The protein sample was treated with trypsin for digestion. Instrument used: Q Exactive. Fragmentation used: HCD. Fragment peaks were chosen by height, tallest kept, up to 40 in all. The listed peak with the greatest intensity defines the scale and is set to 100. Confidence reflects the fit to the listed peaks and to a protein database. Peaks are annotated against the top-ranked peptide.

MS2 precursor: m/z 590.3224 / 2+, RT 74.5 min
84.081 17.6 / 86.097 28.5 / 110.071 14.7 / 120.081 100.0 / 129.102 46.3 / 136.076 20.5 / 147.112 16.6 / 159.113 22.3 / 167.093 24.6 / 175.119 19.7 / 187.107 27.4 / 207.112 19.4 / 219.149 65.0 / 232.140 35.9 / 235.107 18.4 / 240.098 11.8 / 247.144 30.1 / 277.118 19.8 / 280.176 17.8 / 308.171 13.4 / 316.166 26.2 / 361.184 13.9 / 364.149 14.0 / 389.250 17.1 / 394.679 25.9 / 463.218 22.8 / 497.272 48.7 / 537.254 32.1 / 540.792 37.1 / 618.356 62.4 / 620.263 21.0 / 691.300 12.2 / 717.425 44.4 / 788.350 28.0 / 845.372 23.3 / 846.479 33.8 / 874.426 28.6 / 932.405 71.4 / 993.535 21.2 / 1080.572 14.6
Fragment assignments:
147.11 → y(1)
389.25 → y(3)
618.36 → y(5)
717.43 → y(6)
993.54 → y(8)
497.27 → y(8)²⁺
1080.57 → y(9)
540.79 → y(9)²⁺
187.11 → b(2)
463.22 → b(4)
129.10 → y(1)-H2O
316.17 → b(3)-H2O
159.11 → a(2)
207.11 → internal SF-CO
235.11 → internal SF
277.12 → internal FE
364.15 → internal SFE
84.08 → imm K-NH3
120.08 → imm F
Ranking:
1. VSFEVTQGK(+57.02)K (moderate)